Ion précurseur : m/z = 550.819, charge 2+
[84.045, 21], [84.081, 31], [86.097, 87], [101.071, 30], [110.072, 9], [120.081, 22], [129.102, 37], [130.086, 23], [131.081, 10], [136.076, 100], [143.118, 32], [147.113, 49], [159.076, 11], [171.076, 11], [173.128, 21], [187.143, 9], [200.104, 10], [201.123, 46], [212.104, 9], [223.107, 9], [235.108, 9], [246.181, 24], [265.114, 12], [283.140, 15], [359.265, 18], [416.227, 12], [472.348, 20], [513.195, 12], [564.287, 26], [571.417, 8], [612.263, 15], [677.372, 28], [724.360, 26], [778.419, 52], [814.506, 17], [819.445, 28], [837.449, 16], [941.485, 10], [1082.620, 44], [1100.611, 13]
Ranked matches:
1. QSADQVLLVK | 0.99
Calculated mass: 1099.6237 Da
Intensity explained: 44%
Bond coverage: 6 of 9
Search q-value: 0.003
Precursor neutral mass: 1099.623 Da
Order not fixed by the main ion series: Q1-A3, D4-Q5
Identified fragments: 84.045 = imm(Q-NH3) | 84.081 = imm(K-NH3) | 86.097 = imm(L/I) | 101.071 = a1 | 129.102 = y1-H2O | 130.086 = y1-NH3 | 147.113 = y1 | 246.181 = y2 | 359.265 = y3 | 472.348 = y4 | 513.195 = b5-NH3 | 571.417 = y5 | 612.263 = b6-NH3 | 724.360 = b7-H2O | 814.506 = y7 | 837.449 = b8-H2O

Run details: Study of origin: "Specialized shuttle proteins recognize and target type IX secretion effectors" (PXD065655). The sample derives from Flavobacterium johnsoniae. Sample details: strain: CJ1827 (streptomycin-resistant derivative of ATCC 17061); material: cell lysate; medium: Casitone Yeast Extract (CYE); extract: anti-GFP co-immunoprecipitation after DSSO cross-linking. The protease here was trypsin. Acquisition was done on Q Exactive Plus. Fragment peaks have been charge-reduced to 1+ wherever their charge could be determined.